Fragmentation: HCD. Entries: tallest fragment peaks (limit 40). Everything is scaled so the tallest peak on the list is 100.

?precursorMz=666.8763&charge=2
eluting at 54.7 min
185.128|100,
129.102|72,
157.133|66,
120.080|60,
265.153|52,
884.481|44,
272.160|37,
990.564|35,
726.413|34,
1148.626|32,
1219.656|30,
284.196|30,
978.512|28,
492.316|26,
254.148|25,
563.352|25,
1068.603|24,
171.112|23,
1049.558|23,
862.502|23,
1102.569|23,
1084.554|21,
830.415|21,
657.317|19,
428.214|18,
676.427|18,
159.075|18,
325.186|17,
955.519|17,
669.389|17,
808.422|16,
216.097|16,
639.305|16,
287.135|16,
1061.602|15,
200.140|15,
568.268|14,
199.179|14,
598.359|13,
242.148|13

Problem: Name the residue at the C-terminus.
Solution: Valine (V)

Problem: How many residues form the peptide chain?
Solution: Length: 14 residues.

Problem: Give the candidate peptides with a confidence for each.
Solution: IASAGADALAKVFV (0.99)

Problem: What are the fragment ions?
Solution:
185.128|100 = b2,
129.102|72 = unknown,
157.133|66 = a2,
120.080|60 = Imm-F,
265.153|52 = y2,
884.481|44 = unknown,
272.160|37 = b3,
990.564|35 = y10,
726.413|34 = unknown,
1148.626|32 = y12,
1219.656|30 = y13,
284.196|30 = unknown,
978.512|28 = unknown,
492.316|26 = y4,
254.148|25 = b3-H2O,
563.352|25 = y5,
1068.603|24 = b12,
171.112|23 = unknown,
1049.558|23 = unknown,
862.502|23 = y8,
1102.569|23 = unknown,
1084.554|21 = unknown,
830.415|21 = unknown,
657.317|19 = b8,
428.214|18 = unknown,
676.427|18 = unknown,
159.075|18 = internal AS,
325.186|17 = b4-H2O,
955.519|17 = unknown,
669.389|17 = unknown,
808.422|16 = unknown,
216.097|16 = internal SAG,
639.305|16 = b8-H2O,
287.135|16 = internal ASAG,
1061.602|15 = y11,
200.140|15 = internal AK,
568.268|14 = b7-H2O,
199.179|14 = unknown,
598.359|13 = unknown,
242.148|13 = unknown

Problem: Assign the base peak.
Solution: Peak at m/z 185.128, assigned b2: the first 2 residues (IA), charge 1+.

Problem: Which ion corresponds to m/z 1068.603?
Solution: The annotation at m/z 1068.603 is b12, which stands for the first 12 residues (IASAGADALAKV), charge 1+.

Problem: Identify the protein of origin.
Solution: Striatin-3 (STRN3, Q13033), residues 784 to 797; it is shared, with other genes numbering 2.

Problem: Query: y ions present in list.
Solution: y2, y4, y5, y8, y10, y11, y12 and y13.